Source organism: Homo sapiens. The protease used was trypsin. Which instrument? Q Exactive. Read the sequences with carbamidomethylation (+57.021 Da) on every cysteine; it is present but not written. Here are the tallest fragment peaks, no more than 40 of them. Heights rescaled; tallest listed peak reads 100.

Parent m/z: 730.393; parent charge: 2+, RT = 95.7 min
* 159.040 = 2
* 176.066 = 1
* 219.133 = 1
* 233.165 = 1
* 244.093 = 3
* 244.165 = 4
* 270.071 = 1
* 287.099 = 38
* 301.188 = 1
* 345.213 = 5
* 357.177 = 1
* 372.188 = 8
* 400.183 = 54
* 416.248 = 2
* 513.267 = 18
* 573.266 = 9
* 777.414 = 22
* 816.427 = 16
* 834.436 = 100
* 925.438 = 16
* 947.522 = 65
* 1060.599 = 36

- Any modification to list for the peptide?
  Yes, record carbamylation on the N-terminus.

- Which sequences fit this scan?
  (+43.01)-DQLLLGPTYATPK (prob. 85%)

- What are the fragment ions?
  y8 = 834.436, y9 = 947.522, b3 = 400.183, b2 = 287.099, y10 = 1060.599, y7 = 777.414, b4 = 513.267, y8-H2O = 816.427, a3 = 372.188, y3 = 345.213, y2 = 244.165, y4 = 416.248, b1 = 159.040, b2-NH3 = 270.071

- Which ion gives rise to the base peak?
  The annotation at m/z 834.436 is y8, which stands for the last 8 residues (GPTYATPK), charge 1+.